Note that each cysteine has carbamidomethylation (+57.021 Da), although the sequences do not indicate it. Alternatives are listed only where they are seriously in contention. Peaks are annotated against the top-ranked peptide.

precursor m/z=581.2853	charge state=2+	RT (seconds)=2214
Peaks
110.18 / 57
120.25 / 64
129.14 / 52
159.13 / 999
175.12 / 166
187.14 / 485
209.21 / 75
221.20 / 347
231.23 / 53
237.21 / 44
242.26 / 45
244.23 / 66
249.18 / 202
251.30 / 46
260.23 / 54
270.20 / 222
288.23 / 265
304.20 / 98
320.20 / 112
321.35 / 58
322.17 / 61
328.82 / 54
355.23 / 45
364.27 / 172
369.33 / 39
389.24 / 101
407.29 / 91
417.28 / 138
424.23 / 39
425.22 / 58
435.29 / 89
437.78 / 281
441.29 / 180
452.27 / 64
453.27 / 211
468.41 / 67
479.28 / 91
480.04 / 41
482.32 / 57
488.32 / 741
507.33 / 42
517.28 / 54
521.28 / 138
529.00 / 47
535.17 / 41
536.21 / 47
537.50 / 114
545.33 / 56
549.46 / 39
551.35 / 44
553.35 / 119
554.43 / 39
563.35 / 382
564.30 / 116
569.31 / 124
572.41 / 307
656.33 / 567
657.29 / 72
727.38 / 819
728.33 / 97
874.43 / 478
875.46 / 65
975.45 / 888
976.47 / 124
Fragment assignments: 175.12: y1+ +R | 304.20: y2+ +E | 441.29: y3+ +H | 569.31: y4+ +Q | 656.33: y5+ +S | 328.82: y5++ | 727.38: y6+ +A | 364.27: y6++ | 874.43: y7+ +F | 437.78: y7++ | 975.45: y8+ +T | 187.14: b2+ +SV | 288.23: b3+ +T | 435.29: b4+ +F | 424.23: y3-NH3+ | 551.35: y4-H2O+ | 479.28: y8-H2O++ | 270.20: b3-H2O+ | 417.28: b4-H2O+ | 159.13: a2+ | 260.23: a3+ | 407.29: a4+ | 488.32: y8++ or b5-H2O+ | 572.41: precursor-H2O++ | 110.18: Imm-H | 120.25: Imm-F | 657.29: y5+ isotope | 728.33: y6+ isotope | 875.46: y7+ isotope | 976.47: y8+ isotope
Top candidate: SVTFASQHER
Est. probability: 99%
Mods: none; Formula: C49H76N16O17; Precursor error: -1.2 ppm; Bonds covered: 8 of 9; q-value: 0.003; Measured neutral mass: 1160.556 Da; Residues whose order the peaks leave open: S1-V2

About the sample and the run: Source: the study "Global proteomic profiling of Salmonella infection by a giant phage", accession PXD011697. The study asks whether mass spectrometry can characterise the proteome of the giant Salmonella phage SPN3US during liquid infection of Salmonella Typhimurium. Cultures were infected with phage or mock-infected with buffer and sampled at several time points after infection. Whole-cell proteins were separated by SDS-PAGE and each lane was cut into slices for LC-MS/MS. The sample: organism: Salmonella enterica serovar Typhimurium; material: cells; medium: M9CA medium with glucose. Peptides were generated by digestion with trypsin. Data were collected on Orbitrap Fusion Lumos. Fragment masses are of low resolution, good to about 0.5 m/z.